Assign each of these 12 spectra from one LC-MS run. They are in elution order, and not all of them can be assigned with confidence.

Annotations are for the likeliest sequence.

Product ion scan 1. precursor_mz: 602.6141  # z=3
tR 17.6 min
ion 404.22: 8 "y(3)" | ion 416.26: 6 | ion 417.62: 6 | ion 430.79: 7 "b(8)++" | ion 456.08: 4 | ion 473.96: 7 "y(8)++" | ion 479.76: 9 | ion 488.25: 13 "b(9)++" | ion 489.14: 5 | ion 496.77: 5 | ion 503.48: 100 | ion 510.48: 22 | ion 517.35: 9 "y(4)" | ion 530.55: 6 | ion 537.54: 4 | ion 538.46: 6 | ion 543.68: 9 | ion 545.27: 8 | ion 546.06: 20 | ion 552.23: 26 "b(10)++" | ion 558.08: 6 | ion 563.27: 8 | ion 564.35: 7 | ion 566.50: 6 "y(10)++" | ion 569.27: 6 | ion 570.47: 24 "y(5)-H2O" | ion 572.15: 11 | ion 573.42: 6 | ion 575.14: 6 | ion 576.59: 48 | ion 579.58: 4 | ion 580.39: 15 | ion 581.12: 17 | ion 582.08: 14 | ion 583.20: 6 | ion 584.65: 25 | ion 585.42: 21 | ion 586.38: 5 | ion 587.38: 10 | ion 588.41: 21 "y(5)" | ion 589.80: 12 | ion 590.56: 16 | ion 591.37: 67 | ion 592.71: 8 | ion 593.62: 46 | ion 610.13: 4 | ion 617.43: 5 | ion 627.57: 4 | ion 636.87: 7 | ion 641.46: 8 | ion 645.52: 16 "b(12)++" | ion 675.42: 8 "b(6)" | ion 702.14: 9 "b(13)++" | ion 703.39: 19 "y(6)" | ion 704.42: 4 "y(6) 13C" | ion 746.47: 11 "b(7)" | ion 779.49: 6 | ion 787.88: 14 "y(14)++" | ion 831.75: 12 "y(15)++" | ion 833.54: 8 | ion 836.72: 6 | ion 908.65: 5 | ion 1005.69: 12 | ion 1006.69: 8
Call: (cam)-SSSRAEANDQDAIQEK
Certainty: favoured

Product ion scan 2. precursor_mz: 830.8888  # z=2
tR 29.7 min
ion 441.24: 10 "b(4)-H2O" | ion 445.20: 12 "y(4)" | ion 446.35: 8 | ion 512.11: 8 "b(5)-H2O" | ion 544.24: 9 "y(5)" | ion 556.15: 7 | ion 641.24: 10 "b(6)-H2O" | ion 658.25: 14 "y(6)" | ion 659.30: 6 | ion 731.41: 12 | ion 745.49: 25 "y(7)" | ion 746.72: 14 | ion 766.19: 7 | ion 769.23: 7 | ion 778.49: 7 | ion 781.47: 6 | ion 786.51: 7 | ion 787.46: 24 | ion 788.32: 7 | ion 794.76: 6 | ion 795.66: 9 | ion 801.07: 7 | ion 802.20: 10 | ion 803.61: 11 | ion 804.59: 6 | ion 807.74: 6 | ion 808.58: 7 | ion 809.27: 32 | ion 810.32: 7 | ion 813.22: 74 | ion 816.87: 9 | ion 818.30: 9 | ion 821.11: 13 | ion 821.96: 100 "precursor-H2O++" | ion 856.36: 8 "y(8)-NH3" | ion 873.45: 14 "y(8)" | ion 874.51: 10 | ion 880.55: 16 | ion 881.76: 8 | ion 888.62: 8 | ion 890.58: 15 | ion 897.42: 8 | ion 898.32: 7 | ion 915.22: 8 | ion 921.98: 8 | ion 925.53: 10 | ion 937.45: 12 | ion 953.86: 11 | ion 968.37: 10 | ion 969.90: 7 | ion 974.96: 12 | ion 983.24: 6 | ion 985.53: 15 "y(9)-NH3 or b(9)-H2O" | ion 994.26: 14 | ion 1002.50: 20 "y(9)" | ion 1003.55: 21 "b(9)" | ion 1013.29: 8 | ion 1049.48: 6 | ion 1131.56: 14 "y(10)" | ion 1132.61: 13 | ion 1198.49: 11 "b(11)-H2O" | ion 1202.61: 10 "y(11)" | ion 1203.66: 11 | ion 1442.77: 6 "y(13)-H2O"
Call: Q(deam)AEEAEEQSNVNLAK
Certainty: uncertain
Runners-up: QAEEAEEQSN(deam)VNLAK [outside chance]; QAEEAEEQSNVN(deam)LAK [outside chance]
The site of the modification is ambiguous.

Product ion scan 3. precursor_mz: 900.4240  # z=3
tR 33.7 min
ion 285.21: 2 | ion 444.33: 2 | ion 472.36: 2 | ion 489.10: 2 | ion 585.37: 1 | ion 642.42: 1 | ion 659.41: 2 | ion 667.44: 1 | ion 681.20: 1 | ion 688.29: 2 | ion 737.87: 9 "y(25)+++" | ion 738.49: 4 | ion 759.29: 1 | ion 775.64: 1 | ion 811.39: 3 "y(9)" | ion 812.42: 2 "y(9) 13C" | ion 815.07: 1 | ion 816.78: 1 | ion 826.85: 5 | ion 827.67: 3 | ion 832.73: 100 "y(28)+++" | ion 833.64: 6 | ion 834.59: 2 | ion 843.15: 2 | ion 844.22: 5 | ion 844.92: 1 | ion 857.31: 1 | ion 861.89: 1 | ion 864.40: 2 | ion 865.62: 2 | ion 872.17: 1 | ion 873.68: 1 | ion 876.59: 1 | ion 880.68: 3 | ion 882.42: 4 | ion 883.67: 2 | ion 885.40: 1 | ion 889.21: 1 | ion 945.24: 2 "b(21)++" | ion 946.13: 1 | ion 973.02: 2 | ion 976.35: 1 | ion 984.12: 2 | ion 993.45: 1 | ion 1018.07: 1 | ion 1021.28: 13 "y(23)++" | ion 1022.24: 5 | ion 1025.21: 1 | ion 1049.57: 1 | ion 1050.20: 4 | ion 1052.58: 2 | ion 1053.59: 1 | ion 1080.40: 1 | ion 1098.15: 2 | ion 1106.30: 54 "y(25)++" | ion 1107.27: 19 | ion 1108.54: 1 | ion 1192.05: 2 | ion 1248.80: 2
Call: GFP(ox)GNP(ox)GPP(ox)GSP(ox)GAAGHQGAIGSP(ox)GPAGPR
Certainty: outside chance

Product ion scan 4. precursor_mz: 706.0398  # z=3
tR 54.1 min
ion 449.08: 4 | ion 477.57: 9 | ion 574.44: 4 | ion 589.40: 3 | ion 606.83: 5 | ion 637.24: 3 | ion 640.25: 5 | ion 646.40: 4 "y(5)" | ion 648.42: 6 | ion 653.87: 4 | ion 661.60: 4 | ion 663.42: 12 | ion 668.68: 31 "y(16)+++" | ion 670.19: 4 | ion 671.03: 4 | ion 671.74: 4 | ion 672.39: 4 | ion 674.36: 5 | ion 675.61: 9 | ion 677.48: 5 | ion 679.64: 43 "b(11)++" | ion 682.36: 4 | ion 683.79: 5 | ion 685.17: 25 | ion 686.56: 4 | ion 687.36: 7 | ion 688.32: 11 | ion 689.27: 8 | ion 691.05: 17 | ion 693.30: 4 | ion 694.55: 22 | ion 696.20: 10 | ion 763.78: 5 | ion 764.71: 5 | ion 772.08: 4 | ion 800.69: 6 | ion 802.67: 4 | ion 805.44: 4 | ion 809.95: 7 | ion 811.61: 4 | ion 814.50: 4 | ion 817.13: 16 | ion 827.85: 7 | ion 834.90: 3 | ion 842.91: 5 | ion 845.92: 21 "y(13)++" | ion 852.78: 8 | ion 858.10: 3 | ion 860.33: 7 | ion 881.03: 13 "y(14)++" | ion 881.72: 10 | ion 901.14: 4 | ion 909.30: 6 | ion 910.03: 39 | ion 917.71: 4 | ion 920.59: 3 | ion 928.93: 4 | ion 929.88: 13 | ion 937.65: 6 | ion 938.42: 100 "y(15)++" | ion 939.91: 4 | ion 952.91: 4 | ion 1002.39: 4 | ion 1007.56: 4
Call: IKNAYE(cam)ESLDHLETLKR
Certainty: outside chance
Runners-up: IKNAYEESLDH(cam)LETLKR [outside chance]; (cam)-IKNAYEESLDHLETLKR [outside chance]; IK(cam)NAYEESLDHLETLKR [outside chance]
The site of the modification is ambiguous.

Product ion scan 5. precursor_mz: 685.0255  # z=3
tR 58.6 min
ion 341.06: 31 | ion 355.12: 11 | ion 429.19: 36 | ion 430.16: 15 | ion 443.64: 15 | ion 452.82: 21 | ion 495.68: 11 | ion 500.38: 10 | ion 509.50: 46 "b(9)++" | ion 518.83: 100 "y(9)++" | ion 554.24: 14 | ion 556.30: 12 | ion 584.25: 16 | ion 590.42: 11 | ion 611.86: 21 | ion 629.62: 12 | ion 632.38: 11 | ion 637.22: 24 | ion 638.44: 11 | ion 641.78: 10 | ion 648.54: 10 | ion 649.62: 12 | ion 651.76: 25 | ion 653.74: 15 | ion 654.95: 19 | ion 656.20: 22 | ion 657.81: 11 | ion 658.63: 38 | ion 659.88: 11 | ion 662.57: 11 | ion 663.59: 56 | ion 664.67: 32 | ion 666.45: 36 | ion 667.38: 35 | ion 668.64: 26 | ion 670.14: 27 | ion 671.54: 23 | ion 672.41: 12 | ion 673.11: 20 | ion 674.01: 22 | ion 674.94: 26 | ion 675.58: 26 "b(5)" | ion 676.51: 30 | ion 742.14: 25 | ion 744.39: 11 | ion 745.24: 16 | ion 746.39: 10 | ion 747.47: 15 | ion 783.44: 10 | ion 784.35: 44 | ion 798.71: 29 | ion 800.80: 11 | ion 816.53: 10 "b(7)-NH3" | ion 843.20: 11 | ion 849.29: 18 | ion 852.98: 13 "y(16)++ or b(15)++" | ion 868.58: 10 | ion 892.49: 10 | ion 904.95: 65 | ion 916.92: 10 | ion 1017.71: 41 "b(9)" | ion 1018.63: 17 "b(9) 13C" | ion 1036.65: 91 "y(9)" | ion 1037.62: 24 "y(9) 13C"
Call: (cam)-YKVLNASAIPEGQYIDSK
Certainty: outside chance
Runners-up: YK(cam)VLNASAIPEGQYIDSK [outside chance]
The site of the modification is ambiguous.

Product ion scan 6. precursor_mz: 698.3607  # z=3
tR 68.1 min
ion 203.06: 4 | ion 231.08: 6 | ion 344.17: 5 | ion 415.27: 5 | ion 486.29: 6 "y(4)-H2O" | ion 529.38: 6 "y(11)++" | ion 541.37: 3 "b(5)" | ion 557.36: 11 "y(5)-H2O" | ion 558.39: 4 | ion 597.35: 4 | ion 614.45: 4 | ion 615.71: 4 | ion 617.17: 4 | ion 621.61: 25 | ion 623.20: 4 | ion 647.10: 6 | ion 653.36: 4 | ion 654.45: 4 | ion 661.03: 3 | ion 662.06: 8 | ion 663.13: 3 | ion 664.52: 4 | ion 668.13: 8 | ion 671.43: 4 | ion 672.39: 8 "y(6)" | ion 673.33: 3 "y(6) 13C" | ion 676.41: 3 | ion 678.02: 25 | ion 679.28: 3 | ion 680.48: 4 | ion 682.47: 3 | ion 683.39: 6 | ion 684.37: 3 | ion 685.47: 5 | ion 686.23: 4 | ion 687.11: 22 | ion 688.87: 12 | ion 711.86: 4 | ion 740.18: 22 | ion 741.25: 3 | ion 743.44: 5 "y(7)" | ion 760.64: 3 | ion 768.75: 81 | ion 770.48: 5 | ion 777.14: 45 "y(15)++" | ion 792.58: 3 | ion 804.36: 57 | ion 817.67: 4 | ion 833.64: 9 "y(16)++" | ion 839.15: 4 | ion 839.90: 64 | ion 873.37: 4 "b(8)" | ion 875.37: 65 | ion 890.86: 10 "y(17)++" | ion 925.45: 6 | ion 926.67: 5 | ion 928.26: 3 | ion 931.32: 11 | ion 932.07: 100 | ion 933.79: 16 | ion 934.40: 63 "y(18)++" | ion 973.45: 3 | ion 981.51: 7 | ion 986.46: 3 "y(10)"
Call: LLSNLFANYAGADAPADK(cam)GK
Certainty: outside chance
Runners-up: LLSNLFANYAGADAPAD(cam)KGK [outside chance]; LLSNLFANYAGAD(cam)APADKGK [outside chance]
The site of the modification is ambiguous.

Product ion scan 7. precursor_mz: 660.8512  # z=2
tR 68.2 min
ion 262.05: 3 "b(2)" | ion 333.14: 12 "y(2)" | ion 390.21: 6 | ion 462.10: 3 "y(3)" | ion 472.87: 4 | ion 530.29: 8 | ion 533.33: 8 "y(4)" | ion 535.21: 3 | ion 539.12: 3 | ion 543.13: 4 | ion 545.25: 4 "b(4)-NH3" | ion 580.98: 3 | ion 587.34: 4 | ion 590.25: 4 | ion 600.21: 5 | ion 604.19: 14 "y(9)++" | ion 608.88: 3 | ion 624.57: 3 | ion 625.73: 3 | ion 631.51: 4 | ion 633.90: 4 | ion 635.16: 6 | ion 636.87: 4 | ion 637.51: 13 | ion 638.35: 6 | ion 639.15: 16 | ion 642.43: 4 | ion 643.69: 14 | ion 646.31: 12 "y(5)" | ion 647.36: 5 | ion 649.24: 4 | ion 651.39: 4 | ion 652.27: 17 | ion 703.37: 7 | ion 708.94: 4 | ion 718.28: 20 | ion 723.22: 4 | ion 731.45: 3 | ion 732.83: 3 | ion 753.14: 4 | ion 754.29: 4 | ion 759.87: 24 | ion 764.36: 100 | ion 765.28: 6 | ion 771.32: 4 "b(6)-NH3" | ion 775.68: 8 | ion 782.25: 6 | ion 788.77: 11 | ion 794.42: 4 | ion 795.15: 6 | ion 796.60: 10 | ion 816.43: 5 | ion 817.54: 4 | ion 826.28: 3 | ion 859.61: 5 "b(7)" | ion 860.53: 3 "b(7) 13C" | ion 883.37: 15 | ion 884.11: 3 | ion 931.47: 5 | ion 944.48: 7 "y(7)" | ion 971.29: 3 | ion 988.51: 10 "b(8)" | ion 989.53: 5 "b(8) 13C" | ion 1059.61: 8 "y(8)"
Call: NFDK(cam)ILAEWK
Certainty: favoured

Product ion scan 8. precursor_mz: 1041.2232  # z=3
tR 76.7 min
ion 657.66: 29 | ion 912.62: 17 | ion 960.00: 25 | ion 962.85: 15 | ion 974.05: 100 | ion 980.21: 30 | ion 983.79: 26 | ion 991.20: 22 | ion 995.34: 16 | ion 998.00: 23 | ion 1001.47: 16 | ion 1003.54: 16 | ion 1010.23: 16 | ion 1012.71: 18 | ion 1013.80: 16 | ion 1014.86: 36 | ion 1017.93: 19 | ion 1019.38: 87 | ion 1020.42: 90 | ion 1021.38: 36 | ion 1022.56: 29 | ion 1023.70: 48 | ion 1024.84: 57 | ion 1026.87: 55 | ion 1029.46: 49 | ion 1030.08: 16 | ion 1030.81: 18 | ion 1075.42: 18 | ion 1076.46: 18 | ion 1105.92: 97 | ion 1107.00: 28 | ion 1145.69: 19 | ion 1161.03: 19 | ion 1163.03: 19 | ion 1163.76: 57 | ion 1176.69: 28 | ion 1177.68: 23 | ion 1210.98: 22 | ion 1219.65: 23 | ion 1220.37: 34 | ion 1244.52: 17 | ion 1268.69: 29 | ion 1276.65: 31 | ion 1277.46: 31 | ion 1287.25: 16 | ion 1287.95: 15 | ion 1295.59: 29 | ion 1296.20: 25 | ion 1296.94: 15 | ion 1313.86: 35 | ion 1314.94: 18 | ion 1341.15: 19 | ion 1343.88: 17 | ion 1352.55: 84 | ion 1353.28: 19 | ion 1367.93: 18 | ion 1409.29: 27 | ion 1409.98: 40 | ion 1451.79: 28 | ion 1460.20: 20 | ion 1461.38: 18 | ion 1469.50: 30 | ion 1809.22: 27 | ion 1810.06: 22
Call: no confident match

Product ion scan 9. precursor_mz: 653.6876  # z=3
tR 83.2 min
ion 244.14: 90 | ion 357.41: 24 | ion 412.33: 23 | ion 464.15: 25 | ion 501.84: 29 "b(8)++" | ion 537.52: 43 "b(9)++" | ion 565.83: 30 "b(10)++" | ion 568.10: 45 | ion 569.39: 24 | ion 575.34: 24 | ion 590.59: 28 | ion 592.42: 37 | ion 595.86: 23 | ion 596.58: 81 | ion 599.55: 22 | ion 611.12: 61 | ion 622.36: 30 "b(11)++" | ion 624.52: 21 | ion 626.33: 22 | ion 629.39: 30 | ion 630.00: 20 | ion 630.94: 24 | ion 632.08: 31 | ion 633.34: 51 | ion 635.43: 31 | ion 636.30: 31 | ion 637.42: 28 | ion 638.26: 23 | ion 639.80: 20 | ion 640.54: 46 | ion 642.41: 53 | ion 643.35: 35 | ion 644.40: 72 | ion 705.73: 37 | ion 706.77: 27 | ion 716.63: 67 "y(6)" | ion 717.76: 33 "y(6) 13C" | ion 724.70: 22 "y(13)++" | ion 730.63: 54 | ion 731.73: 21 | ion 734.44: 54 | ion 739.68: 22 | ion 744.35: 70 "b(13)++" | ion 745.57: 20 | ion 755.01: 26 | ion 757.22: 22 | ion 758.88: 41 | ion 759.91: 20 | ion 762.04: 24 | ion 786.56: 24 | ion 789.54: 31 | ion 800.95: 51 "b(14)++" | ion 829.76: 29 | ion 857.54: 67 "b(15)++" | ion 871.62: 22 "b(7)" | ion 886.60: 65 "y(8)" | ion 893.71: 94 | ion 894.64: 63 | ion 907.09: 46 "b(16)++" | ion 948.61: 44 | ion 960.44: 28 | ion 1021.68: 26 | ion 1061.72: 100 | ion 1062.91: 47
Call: (cam)-VKNLTEEMAGLDEIIVK
Certainty: outside chance
Runners-up: VK(cam)NLTEEMAGLDEIIVK [outside chance]; VKNLTE(cam)EMAGLDEIIVK [outside chance]; VKNLTEE(cam)MAGLDEIIVK [outside chance]
The site of the modification is ambiguous.

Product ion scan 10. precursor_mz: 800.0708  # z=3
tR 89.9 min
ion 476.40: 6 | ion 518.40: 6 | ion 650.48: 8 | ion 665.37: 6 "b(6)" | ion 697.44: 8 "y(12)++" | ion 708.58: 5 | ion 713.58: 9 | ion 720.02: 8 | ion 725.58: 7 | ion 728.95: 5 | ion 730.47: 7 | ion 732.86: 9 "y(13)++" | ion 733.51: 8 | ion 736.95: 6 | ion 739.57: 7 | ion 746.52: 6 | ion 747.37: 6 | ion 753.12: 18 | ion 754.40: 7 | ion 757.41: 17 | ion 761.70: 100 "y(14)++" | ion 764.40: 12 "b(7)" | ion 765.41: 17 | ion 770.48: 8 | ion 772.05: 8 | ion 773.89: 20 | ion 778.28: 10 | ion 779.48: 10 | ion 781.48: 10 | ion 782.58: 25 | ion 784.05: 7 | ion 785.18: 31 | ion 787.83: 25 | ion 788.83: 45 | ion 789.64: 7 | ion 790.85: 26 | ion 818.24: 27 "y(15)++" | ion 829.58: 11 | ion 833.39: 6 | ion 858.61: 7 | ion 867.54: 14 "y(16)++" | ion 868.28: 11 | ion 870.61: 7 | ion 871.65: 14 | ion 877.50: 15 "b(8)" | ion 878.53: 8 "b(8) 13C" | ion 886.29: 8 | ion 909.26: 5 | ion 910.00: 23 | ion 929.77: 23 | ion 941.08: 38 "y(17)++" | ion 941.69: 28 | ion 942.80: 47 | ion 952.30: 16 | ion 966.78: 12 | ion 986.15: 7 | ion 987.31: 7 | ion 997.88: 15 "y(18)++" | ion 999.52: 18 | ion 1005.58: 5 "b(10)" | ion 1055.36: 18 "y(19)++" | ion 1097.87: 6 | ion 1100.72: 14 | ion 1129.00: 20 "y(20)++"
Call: AAFDIFVLGAED(cam)GC(cam)ISTKELGK
Certainty: outside chance
Runners-up: AAFDIFVLGAE(cam)DGC(cam)ISTKELGK [outside chance]; AAFDIFVLGAEDGC(cam)ISTK(cam)ELGK [outside chance]
The site of the modification is ambiguous.

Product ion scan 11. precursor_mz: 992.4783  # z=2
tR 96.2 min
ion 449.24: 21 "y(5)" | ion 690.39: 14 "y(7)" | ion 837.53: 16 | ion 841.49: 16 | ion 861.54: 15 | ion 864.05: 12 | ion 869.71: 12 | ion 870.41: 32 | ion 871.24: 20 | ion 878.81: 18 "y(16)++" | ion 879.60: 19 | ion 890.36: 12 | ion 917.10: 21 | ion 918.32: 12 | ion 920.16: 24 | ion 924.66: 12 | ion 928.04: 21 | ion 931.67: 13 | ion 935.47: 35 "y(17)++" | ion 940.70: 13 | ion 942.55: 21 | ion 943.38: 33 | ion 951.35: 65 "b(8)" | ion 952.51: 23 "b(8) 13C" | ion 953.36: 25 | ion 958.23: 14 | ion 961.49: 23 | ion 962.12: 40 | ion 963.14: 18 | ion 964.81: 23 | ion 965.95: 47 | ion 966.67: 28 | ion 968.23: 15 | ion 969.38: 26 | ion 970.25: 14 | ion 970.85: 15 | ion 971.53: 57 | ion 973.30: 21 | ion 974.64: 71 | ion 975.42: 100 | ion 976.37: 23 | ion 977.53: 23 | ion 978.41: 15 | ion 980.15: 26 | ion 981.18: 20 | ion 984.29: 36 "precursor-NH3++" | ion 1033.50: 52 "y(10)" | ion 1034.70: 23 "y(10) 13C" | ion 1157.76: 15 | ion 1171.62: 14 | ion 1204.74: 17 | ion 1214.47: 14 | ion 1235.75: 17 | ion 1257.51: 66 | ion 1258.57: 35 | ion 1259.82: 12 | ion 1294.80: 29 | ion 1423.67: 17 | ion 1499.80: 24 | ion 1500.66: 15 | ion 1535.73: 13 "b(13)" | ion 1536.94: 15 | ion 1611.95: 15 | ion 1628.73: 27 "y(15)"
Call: NLQEEISDLTEQLGSTGK and a sodium ion in place of a proton (+21.982 Da), position not fixed by the fragments
Certainty: uncertain

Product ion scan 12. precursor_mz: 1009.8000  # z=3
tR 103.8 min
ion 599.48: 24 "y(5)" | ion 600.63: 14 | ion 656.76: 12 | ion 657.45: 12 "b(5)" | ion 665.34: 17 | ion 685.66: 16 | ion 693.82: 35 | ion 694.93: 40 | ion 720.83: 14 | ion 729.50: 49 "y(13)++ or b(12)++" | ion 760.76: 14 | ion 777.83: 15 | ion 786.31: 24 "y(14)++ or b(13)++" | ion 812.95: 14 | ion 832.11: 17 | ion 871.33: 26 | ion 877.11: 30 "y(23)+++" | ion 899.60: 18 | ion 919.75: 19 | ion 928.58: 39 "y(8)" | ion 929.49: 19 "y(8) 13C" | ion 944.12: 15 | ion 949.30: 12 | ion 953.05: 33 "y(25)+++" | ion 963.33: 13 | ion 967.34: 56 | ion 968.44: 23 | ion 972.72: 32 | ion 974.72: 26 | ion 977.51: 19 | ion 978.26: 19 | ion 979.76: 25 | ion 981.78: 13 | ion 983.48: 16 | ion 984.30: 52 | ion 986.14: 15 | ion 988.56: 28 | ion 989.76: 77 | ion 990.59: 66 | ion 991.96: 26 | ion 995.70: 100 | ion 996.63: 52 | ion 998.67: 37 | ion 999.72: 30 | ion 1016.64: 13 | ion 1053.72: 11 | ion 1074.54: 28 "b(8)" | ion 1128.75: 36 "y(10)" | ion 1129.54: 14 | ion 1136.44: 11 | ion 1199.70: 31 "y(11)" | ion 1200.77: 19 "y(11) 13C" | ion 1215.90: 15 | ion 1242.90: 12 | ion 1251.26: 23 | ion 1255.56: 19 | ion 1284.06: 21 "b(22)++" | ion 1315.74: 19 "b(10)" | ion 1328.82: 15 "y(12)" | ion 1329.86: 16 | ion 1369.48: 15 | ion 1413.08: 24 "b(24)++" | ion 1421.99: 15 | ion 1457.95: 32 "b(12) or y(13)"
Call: (carb)-QVEQEKC(cam)ELQAALEEAEASLEHEEGK
Certainty: favoured

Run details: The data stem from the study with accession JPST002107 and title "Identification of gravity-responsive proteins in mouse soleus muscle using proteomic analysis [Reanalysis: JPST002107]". The biological material was derived from Mus musculus. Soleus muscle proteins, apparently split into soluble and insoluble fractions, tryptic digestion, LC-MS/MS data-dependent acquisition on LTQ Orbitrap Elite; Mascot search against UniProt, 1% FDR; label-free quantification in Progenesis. The sample: strain: C57BL/6J; material: soleus muscle; treatment: hindlimb unloading. The digestion used trypsin. MS instrument: LTQ Orbitrap Elite. Low-resolution MS/MS; allow 0.5 m/z on fragment masses.